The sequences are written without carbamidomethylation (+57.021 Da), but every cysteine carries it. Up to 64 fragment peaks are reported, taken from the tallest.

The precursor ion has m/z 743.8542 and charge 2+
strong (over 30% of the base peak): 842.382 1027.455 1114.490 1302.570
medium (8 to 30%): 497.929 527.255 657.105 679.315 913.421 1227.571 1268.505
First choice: AISTSNAYNDQFR (confidence 0.99)
Formula: C63H95N19O23; Theoretical neutral mass: 1485.6848 Da; Cleavages seen: 6 of 12; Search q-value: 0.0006; Observed mass: 1485.694 Da
Peak identities:
y11: 1302.570
y9: 1114.490
y6: 842.382
y8: 1027.455
y7: 913.421
y5: 679.315

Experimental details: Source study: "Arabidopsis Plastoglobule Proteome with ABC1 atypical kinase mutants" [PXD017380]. The material is from Arabidopsis thaliana. The sample: strain: Col-0; time: 2.5 weeks growth; medium: soil, 16 hour photoperiod. The proteins were cleaved with trypsin. The data come from Q Exactive.